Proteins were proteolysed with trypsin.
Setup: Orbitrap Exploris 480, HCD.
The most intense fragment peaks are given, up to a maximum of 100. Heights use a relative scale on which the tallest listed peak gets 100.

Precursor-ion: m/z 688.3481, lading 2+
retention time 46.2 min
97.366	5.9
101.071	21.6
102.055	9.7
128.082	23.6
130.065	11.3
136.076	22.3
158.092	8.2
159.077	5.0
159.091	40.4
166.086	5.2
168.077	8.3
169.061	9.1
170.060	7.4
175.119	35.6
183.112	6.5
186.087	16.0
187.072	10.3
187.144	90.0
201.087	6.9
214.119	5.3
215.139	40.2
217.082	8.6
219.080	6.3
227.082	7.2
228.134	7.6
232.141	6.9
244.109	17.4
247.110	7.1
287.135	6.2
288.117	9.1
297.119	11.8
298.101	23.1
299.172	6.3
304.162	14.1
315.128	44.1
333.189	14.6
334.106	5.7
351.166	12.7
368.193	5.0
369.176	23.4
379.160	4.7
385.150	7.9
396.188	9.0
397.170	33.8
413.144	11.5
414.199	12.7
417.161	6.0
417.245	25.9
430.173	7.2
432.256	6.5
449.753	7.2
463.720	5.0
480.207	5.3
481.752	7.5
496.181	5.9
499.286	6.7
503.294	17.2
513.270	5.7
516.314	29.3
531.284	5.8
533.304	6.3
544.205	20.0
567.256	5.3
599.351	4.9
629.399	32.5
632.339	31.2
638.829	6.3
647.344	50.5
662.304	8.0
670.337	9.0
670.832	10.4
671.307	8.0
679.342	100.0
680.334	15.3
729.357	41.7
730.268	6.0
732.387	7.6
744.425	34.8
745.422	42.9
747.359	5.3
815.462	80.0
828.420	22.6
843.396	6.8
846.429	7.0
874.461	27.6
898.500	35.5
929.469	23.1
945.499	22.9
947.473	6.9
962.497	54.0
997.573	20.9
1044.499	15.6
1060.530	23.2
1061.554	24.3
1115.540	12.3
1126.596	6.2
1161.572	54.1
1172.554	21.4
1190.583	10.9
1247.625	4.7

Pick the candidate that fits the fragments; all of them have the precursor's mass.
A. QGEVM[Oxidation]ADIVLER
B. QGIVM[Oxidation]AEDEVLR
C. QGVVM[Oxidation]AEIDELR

A, sequence QGEVM[Oxidation]ADIVLER. Match counts for b and y ions: 14 for A, 5 for B and 4 for C.

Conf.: 0.99
Matched peaks: 101.07 -> a1, 102.06 -> imm. E, 158.09 -> a2, 168.08 -> b2-H2O, 169.06 -> b2-NH3, 175.12 -> y1, 186.09 -> b2, 287.14 -> a3, 297.12 -> b3-H2O, 298.10 -> b3-NH3, 304.16 -> y2, 315.13 -> b3, 334.11 -> internal-M[Oxidation]AD, 396.19 -> b4-H2O, 397.17 -> b4-NH3, 414.20 -> b4, 417.25 -> y3, 449.75 -> y8-CH4SO++, 481.75 -> y8++, 499.29 -> y4-NH3, 516.31 -> y4, 531.28 -> y9++, 544.21 -> b5-NH3, 629.40 -> y5, 679.34 -> parent-H2O++, 730.27 -> b7-NH3, 744.43 -> y6, 815.46 -> y7, 898.50 -> y8-CH4SO, 962.50 -> y8, 997.57 -> y9-CH4SO, 1247.63 -> y11
Probably co-isolated: TLTDAEIEAVSAR (2+), giving 215.14 -> b2, 333.19 -> y3, 432.26 -> y4, 503.29 -> y5, 632.34 -> y6, 745.42 -> y7, 874.46 -> y8, 945.50 -> y9, 1060.53 -> y10, 1161.57 -> y11